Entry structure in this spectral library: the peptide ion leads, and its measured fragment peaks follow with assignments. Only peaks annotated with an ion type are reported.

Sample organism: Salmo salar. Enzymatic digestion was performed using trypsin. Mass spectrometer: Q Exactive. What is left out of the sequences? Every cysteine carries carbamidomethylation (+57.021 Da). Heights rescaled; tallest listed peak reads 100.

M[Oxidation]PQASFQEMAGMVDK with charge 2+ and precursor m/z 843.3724
297.155 = 100 <internal-PQA>
262.139 = 99 <y2>
361.207 = 74 <y3>
751.345 = 70 <y7>
549.270 = 64 <y5>
1155.525 = 34 <y10>
620.303 = 34 <y6>
1313.580 = 34 <y12>
1242.564 = 32 <y11>
444.191 = 23 <b4>
373.152 = 21 <b3>
Confidence: 99%

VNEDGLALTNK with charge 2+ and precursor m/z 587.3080
362.202 = 100 <y3>
716.429 = 73 <y7>
546.324 = 70 <y5>
261.155 = 59 <y2>
475.288 = 58 <y4>
197.092 = 54 <b2-NH3>
960.500 = 49 <y9>
1074.543 = 31 <y10>
357.176 = 20 <internal-DGLA>
942.482 = 19 <y9-H2O>
343.159 = 19 <b3>
286.140 = 17 <internal-DGL>
659.405 = 8 <y6>
1057.519 = 6 <y10-NH3>
Confidence: 99%

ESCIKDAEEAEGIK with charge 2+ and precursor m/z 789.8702
359.101 = 100 <b3-H2O>
961.445 = 92 <y9>
1089.547 = 85 <y10>
377.113 = 45 <b3>
317.220 = 40 <y3>
846.417 = 34 <y8>
943.448 = 28 <y9-H2O>
780.866 = 23 <prec-H2O++>
715.307 = 23 <b6-H2O>
681.831 = 23 <y12++>
517.299 = 13 <y5>
775.391 = 13 <y7>
1202.622 = 11 <y11>
646.343 = 10 <y6>
472.184 = 10 <b4-H2O>
201.088 = 8 <internal-AE>
1319.538 = 8 <b12>
446.257 = 8 <y4>
725.345 = 7 <y13++>
458.192 = 6 <b8-H2O++>
Confidence: 99%

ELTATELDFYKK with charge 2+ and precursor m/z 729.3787
215.139 = 100 <a2>
1043.540 = 44 <y8>
326.170 = 41 <b3-H2O>
1215.624 = 30 <y10>
942.490 = 29 <y7>
813.449 = 28 <y6>
243.133 = 28 <b2>
225.123 = 27 <b2-H2O>
1114.576 = 25 <y9>
275.207 = 23 <y2>
585.340 = 22 <y4>
700.369 = 21 <y5>
292.165 = 17 <internal-YK>
438.272 = 16 <y3>
173.092 = 16 <internal-TA>
344.181 = 13 <b3>
459.210 = 8 <internal-TELD>
397.208 = 7 <b4-H2O>
498.254 = 7 <b5-H2O>
599.309 = 5 <y10-H2O++>
608.312 = 5 <y10++>
1197.610 = 5 <y10-H2O>
513.265 = 5 <y8-H2O++>
1096.560 = 3 <y9-H2O>
627.295 = 2 <b6-H2O>
720.374 = 2 <prec-H2O++>
1002.472 = 2 <b9-H2O>
Confidence: 99%

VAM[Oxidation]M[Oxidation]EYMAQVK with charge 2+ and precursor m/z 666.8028
951.458 = 100 <y8-CH4SO>
1015.459 = 77 <y8>
739.382 = 67 <y6>
445.277 = 66 <y4>
868.420 = 63 <y7>
171.112 = 55 <b2>
246.181 = 47 <y2>
318.147 = 42 <b3>
576.316 = 27 <y5>
1098.492 = 25 <y9-CH4SO>
374.240 = 13 <y3>
357.211 = 13 <y3-NH3>
850.415 = 11 <y7-H2O>
440.149 = 10 <internal-M[Oxidation]EY>
Confidence: 98%